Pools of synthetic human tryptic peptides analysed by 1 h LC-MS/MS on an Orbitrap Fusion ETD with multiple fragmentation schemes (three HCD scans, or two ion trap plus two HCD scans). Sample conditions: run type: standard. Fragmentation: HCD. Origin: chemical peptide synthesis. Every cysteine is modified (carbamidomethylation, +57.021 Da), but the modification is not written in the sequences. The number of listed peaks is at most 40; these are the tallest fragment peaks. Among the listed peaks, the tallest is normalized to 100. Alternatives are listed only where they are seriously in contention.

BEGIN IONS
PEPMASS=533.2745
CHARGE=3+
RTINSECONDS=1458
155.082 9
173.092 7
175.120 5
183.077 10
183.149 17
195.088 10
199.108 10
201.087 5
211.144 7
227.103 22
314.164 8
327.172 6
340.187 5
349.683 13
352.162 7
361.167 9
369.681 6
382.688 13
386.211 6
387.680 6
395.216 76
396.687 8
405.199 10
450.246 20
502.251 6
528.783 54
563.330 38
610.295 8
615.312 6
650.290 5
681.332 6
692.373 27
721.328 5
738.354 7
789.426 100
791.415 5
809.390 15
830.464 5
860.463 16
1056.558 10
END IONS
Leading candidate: GHKDTAQAPEIFQR (confidence 99%)
Calculated mass: 1596.8009 Da
Bond coverage: 8 of 13
Peak identities: internal TA-H2O at 155.082, internal TA at 173.092, y1 at 175.120, b2 at 195.088, internal PE-CO at 199.108, internal PE at 227.103, internal PEI at 340.187, b7-NH3++ at 361.167, b7++ at 369.681, y6-H2O++ at 386.211, y6++ at 395.216, b8-NH3++ at 396.687, b8++ at 405.199, y3 at 450.246, y4 at 563.330, b6 at 610.295, internal PEIFQ at 615.312, y5 at 692.373, b7-NH3 at 721.328, b7 at 738.354, y6 at 789.426, b8 at 809.390, y7 at 860.463